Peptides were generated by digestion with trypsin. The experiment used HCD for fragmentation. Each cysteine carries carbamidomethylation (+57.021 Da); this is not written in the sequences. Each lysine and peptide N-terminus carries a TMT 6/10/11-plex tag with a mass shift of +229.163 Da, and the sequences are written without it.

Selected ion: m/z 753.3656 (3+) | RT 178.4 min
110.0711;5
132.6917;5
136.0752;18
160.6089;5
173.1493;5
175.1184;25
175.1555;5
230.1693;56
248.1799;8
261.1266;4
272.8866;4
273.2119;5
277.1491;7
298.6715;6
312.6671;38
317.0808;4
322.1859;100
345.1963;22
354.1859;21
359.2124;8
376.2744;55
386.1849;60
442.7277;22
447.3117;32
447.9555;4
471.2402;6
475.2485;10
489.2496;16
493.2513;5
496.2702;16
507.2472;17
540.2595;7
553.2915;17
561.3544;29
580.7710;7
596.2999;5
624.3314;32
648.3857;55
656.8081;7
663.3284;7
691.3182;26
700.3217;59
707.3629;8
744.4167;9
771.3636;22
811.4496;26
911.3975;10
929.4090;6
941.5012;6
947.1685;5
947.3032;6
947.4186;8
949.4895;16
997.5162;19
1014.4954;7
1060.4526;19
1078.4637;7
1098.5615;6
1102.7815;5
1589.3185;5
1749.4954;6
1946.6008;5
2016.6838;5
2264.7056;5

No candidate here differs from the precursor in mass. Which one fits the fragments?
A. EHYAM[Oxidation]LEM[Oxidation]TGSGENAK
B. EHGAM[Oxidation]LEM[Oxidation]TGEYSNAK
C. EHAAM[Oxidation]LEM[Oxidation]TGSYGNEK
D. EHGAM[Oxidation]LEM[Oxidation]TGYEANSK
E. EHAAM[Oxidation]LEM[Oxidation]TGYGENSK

Answer: B, EHGAM[Oxidation]LEM[Oxidation]TGEYSNAK. For the b and y ions, the match counts are 5 for A, 18 for B, 3 for C, 15 for D and 3 for E.

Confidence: very strong, 99%
Annotation: b5^2 386.1849 | intact tag 230.1693 | y4 648.3857 | y1 376.2744 | b4^2 312.6671 | b4 624.3314 | y2 447.3117 | y3 561.3544 | y5 811.4496 | b5 771.3636 | b6^2 442.7277 | y7 997.5162 | imm(Y) 136.0752 | b3 553.2915 | b7^2 507.2472 | b7-CH4SO 949.4895 | b2 496.2702 | b1 359.2124 | b5-CH4SO 707.3629 | b3^2 277.1491 | b8^2 580.7710 | y8 1098.5615 | imm(H) 110.0711 | int. M[Oxidation]L 261.1266